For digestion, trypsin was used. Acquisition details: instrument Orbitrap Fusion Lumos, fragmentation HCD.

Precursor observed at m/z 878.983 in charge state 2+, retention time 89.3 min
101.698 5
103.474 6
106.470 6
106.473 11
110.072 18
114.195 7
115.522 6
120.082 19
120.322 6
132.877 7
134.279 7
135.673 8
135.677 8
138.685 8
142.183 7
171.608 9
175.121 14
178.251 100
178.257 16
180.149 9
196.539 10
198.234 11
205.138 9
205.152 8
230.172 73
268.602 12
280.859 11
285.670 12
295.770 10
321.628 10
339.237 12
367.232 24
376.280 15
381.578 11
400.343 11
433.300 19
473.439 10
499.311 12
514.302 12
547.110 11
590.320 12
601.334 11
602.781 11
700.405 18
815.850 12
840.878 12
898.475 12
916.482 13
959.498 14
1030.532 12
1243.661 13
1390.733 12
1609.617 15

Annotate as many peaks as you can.
376.280 [y1 +K(+229.16)] | 433.300 [y2 +G] | 1243.661 [y9] | 1390.733 [y10 +F] | 367.232 [b1 +(+229.16)-H] | 514.302 [b2 +F] | 601.334 [b3 +S] | 700.405 [b4 +V] | 916.482 [b6 +ES] | 1030.532 [b7 +N] | 898.475 [b6-H2O] | 339.237 [a1] | 110.072 [Imm-H] | 120.082 [Imm-F] | 230.172 [tag ion]

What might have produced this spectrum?
(+229.16)-HFSVESNFFGK(+229.16) - confident

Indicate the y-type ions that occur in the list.
y1, y2, y9 and y10.

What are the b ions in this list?
b1, b2, b3, b4, b6 and b7.

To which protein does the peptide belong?
Oligopeptide/dipeptide ABC transporter, ATPase subunit (Dhaf_0457, B8G201), residues 13 to 23.